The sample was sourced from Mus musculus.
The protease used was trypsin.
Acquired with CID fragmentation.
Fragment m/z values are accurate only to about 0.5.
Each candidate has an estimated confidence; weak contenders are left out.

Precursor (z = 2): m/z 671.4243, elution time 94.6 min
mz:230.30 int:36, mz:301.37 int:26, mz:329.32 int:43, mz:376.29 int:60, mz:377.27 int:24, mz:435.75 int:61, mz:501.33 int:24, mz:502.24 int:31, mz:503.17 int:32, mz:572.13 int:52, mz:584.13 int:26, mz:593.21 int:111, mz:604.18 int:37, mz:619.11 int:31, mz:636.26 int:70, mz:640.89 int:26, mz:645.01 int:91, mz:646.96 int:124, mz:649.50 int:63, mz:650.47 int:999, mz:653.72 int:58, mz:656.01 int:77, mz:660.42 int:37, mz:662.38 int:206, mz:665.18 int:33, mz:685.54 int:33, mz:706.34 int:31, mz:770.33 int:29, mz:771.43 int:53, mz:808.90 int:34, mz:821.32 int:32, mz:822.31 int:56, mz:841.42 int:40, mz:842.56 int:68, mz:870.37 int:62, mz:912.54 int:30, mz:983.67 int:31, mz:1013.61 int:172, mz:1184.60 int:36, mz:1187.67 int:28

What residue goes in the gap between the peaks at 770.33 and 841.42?
The interval measures 71.09 and matches alanine (A), residue mass 71.04.

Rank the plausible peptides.
(+229.16)-VTAAAQVLLAR
Confidence: firm, 99%
Other candidates: none

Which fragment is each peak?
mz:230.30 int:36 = n/a, mz:301.37 int:26 = a1+, mz:329.32 int:43 = b1+, mz:376.29 int:60 = n/a, mz:377.27 int:24 = n/a, mz:435.75 int:61 = n/a, mz:501.33 int:24 = b3+, mz:502.24 int:31 = n/a, mz:503.17 int:32 = n/a, mz:572.13 int:52 = b4+, mz:584.13 int:26 = n/a, mz:593.21 int:111 = n/a, mz:604.18 int:37 = n/a, mz:619.11 int:31 = n/a, mz:636.26 int:70 = n/a, mz:640.89 int:26 = n/a, mz:645.01 int:91 = n/a, mz:646.96 int:124 = n/a, mz:649.50 int:63 = n/a, mz:650.47 int:999 = n/a, mz:653.72 int:58 = n/a, mz:656.01 int:77 = n/a, mz:660.42 int:37 = n/a, mz:662.38 int:206 = prec-H2O++, mz:665.18 int:33 = n/a, mz:685.54 int:33 = n/a, mz:706.34 int:31 = n/a, mz:770.33 int:29 = y7+, mz:771.43 int:53 = b6+, mz:808.90 int:34 = n/a, mz:821.32 int:32 = n/a, mz:822.31 int:56 = n/a, mz:841.42 int:40 = y8+, mz:842.56 int:68 = a7+, mz:870.37 int:62 = b7+, mz:912.54 int:30 = y9+, mz:983.67 int:31 = b8+, mz:1013.61 int:172 = y10+, mz:1184.60 int:36 = n/a, mz:1187.67 int:28 = n/a

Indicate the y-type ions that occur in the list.
y7, y8, y9 and y10.

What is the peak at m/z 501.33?
m/z 501.33 = b3+; the first 3 residues (VTA), charge 1+.

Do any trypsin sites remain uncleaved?
The peptide contains none.

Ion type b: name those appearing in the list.
b1, b3, b4, b6, b7 and b8.